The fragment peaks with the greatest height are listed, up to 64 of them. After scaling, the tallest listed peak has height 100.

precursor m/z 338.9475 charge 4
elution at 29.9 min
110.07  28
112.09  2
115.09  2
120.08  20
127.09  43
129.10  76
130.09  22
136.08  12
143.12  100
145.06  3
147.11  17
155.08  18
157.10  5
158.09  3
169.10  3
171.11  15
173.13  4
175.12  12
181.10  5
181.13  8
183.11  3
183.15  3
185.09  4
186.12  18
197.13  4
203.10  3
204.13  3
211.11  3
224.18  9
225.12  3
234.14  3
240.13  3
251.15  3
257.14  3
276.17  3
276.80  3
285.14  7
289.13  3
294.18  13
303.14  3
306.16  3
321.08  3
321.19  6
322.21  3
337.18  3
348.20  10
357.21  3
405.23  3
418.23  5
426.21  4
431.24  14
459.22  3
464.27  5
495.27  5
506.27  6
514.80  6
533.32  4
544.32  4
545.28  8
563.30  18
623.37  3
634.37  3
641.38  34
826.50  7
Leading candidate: GIGPTTGKPLHFK
Probability: 0.99
Modifications: none | Molecular formula: C63H101N17O16 | Calculated mass: 1351.7612 Da | Mass error: -0.2 ppm | Explained intensity: 74% | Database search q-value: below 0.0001 | Taxon: Oryctolagus cuniculus | Measured neutral mass: 1351.761 Da
Identified fragments:
110.07  28 [imm(H)]
112.09  2 [n/a]
115.09  2 [n/a]
120.08  20 [imm(F)]
127.09  43 [int GP-CO]
129.10  76 [y1-H2O+]
130.09  22 [y1-NH3+]
136.08  12 [n/a]
143.12  100 [a2+]
145.06  3 [n/a]
147.11  17 [y1+]
155.08  18 [int GP]
157.10  5 [n/a]
158.09  3 [n/a]
169.10  3 [n/a]
171.11  15 [b2+]
173.13  4 [n/a]
175.12  12 [n/a]
181.10  5 [n/a]
181.13  8 [n/a]
183.11  3 [n/a]
183.15  3 [n/a]
185.09  4 [int TT-H2O]
186.12  18 [int GK]
197.13  4 [n/a]
203.10  3 [int TT]
204.13  3 [n/a]
211.11  3 [n/a]
224.18  9 [n/a]
225.12  3 [n/a]
234.14  3 [n/a]
240.13  3 [n/a]
251.15  3 [int LH]
257.14  3 [int HF-CO]
276.17  3 [y7+++]
276.80  3 [n/a]
285.14  7 [int HF]
289.13  3 [n/a]
294.18  13 [y2+]
303.14  3 [n/a]
306.16  3 [n/a]
321.08  3 [n/a]
321.19  6 [y5++]
322.21  3 [n/a]
337.18  3 [n/a]
348.20  10 [int PLH]
357.21  3 [n/a]
405.23  3 [b9++]
418.23  5 [n/a]
426.21  4 [n/a]
431.24  14 [y3+]
459.22  3 [n/a]
464.27  5 [y8++]
495.27  5 [int PLHF]
506.27  6 [n/a]
514.80  6 [y9++]
533.32  4 [n/a]
544.32  4 [y4+]
545.28  8 [n/a]
563.30  18 [n/a]
623.37  3 [n/a]
634.37  3 [n/a]
641.38  34 [y5+]
826.50  7 [y7+]

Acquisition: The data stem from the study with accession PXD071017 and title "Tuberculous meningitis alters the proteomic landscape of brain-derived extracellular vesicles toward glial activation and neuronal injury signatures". The sample analysed here came from Oryctolagus cuniculus. Conditions of this sample: material: brain-derived extracellular vesicles. Peptides were produced with trypsin as the protease. Spectra were acquired on Orbitrap Exploris 240.